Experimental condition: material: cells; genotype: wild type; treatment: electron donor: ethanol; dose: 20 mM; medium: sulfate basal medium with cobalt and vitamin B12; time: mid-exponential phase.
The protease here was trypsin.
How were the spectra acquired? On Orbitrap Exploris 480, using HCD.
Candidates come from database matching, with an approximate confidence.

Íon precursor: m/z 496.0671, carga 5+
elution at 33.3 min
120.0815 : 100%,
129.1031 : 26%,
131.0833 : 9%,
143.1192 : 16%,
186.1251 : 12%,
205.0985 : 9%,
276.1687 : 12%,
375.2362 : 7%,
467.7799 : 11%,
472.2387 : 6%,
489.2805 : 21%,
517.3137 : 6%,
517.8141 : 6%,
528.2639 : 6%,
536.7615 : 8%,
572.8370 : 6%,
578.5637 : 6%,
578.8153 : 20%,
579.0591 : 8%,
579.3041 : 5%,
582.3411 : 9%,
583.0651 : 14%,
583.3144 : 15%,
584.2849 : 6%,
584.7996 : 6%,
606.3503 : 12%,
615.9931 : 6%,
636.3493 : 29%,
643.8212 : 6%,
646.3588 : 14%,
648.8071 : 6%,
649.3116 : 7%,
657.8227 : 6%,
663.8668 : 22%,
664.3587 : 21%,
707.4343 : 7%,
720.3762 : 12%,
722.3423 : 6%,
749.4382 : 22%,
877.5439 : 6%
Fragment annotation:
y2 +TR 276.1687
y3 +V 375.2362
y4 +N 489.2805
y5 +F 636.3493
y6 +L 749.4382
y8++ +GK 467.7799
y9++ +V 517.3137
y11++ +EE 646.3588
y19+++ 720.3762
b2 +FG 205.0985
b10++ 536.7615
b12++ +LE 657.8227
b13++ +E 722.3423
y10-H2O++ 572.8370
b12-NH3++ 649.3116
int. GK 186.1251
Imm-F 120.0815
y9++ 13C 517.8141
Best hit: FGLGEKSDHTLEEVGKLFNVTR 0.99
Modified residues: none; Formula: C110H174N30O35; Backbone bonds with an ion: 12 of 21; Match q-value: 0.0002; Protein match: RNA polymerase sigma factor SigA (sigA, A0A4P6I173)